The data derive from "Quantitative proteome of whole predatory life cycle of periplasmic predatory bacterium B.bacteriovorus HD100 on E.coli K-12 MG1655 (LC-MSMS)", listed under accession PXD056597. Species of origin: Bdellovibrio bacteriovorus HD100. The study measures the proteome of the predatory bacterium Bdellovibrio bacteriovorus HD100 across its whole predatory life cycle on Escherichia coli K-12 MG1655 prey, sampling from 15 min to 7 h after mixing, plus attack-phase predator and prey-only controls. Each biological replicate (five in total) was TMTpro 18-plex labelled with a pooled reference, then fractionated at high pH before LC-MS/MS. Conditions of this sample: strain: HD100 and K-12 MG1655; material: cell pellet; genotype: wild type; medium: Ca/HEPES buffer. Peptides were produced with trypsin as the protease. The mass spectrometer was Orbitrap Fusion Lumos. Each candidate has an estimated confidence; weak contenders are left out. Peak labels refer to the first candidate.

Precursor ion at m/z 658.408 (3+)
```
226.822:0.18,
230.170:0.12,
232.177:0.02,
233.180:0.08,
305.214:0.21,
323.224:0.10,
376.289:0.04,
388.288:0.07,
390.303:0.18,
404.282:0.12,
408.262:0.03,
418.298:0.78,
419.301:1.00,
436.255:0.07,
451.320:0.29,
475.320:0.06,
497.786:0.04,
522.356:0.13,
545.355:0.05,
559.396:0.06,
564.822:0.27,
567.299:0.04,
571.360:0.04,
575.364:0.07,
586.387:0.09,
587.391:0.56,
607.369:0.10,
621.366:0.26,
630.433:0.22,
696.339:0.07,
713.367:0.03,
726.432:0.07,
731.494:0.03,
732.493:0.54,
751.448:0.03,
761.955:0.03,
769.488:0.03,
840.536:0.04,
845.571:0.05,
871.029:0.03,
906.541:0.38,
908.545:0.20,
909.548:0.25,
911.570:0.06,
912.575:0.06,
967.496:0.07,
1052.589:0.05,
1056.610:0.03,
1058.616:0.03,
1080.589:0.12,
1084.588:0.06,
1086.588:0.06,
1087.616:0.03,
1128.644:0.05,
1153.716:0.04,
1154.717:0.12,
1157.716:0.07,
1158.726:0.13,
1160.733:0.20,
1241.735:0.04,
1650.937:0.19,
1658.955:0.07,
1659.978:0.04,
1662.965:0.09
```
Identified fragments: {"y_1": 451.320, "y_2": 522.356, "y_4": 732.493, "y_5": 845.571, "y_8 2+": 769.488, "b_1": 436.255, "b_2": 567.299, "b_3": 696.339, "b_4": 1128.644, "b_4 2+": 564.822, "b_5": 1241.735, "b_5 2+": 621.366, "b_7 2+": 726.432, "b_8 2+": 761.955, "a_1": 408.262, "intact tag": 305.214}
Call: [+304.2071]-MMEK[+304.2071]IPLAK[+304.2071]
Certainty: 0.99
Calculated monoisotopic mass: 1972.2035 Da
Matched intensity: 25%
Cleavages seen: 7 of 8
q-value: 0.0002
Neutral mass: 1972.202 Da